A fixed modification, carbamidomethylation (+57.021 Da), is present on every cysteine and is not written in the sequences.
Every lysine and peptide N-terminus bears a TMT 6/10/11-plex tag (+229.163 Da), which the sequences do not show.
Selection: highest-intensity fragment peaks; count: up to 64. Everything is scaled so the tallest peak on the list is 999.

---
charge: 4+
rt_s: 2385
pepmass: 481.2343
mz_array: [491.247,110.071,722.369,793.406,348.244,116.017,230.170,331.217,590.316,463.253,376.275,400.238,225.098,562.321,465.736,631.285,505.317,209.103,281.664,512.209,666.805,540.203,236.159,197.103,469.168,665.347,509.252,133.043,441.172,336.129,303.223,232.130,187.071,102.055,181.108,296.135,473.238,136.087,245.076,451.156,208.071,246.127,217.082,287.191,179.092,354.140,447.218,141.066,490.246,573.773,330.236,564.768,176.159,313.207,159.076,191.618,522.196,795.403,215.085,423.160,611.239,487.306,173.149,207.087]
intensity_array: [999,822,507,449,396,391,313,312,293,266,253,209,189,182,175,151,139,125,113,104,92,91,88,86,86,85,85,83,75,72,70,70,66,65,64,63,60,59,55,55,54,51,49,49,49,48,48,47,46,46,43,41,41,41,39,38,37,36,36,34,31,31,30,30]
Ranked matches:
- TCVADESHAGCEK	confident
Modified residues: only the fixed ones
Molecular formula: C72[13C]8H130N20[15N]2O28S2
Share of listed intensity explained: 73%
Cleavages seen: 12 of 12
Protein's organism: Bos taurus
Precursor neutral mass: 1920.908 Da
Peak identities: b2 at 491.25 | Imm-H at 110.07 | y4 at 722.37 | y5 at 793.41 | intact tag at 230.17 | b1 at 331.22 | b3 at 590.32 | a2 at 463.25 | y1 at 376.28 | SH internal at 225.10 | a3 at 562.32 | y6^2 at 465.74 | y9^2 at 631.29 | y2 at 505.32 | HA internal at 209.10 | y10^2 at 666.81 | SH-CO internal at 197.10 | DESH internal at 469.17 | y3 at 665.35 | y7^2 at 509.25 | Imm-C(cam) at 133.04 | ESH-H2O internal at 336.13 | a1 at 303.22 | AD internal at 187.07 | Imm-E at 102.06 | HA-CO internal at 181.11 | SHA internal at 296.14 | b2-H2O at 473.24 | DE internal at 245.08 | ES internal at 217.08 | ESH internal at 354.14 | y8^2 at 573.77 | y8-H2O^2 at 564.77 | AD-CO internal at 159.08 | y2-H2O at 487.31 | SH-H2O internal at 207.09

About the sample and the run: The analysed material came from Bos taurus. Experimental condition: strain: Holstein; material: blood plasma. The digestion used trypsin. The spectra were recorded on Q Exactive Plus.